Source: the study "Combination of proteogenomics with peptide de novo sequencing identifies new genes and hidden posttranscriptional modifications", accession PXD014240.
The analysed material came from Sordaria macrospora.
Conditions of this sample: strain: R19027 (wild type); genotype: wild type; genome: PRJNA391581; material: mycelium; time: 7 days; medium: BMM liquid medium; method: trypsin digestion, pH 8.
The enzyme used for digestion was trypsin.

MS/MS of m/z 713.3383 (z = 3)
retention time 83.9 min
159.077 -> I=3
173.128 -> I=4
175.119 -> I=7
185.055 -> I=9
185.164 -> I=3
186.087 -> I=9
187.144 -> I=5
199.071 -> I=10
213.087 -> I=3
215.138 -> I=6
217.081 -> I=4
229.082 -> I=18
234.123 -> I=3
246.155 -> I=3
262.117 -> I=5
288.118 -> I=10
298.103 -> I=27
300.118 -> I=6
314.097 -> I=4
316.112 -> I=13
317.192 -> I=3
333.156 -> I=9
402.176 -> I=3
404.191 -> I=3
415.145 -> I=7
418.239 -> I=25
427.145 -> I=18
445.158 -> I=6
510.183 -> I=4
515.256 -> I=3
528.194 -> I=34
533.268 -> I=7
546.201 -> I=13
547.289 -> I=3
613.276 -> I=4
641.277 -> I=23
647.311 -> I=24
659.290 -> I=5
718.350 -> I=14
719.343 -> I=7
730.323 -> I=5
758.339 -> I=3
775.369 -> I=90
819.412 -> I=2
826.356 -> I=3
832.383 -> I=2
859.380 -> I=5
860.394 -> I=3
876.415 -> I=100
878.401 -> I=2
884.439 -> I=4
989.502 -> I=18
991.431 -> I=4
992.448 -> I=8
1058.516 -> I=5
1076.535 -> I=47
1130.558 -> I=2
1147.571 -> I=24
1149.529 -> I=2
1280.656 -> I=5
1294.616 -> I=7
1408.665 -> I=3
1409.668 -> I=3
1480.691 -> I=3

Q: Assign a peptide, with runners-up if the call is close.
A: (+42.01)-ADSETIANFASITGANDTAAR, confident

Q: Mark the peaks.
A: 876.415 is y9+ | 775.369 is y8+ | 1076.535 is y11+ | 528.194 is b5-H2O+ | 298.103 is b3-H2O+ | 418.239 is y4+ | 647.311 is y6+ | 1147.571 is y12+ | 641.277 is b6-H2O+ | 989.502 is y10+ | 427.145 is b4-H2O+ | 229.082 is b2+ | 718.350 is y7+ | 546.201 is b5+ | 316.112 is b3+ | 199.071 is int(SE-H2O) | 288.118 is a3+ | 333.156 is int(ANF) | 186.087 is int(AN) | 533.268 is y5+ | 175.119 is y1+ | 445.158 is b4+ | 215.138 is int(TI) | 1058.516 is y11-H2O+ | 187.144 is int(TI-CO) | 659.290 is b6+ | 859.380 is y9-NH3+ | 262.117 is int(NF) | 730.323 is b7+ | 991.431 is b9+ | 217.081 is int(SE) | 246.155 is y2+ | 317.192 is y3+ | 234.123 is int(NF-CO) | 758.339 is y8-NH3+ | 1409.668 is y14+ isotope | 515.256 is y5-H2O+ | 1408.665 is y14+ | 404.191 is int(ANFA) | 826.356 is b8-H2O+ | 159.077 is int(AS)

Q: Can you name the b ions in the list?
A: b2, b3, b4, b5, b6, b7 and b9.

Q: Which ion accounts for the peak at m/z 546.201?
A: Ion: b5+. m/z: 546.201. Corresponds to the first 5 residues (ADSET), charge 1+.

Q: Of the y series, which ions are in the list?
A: y1, y2, y3, y4, y5, y6, y7, y8, y9, y10, y11, y12 and y14.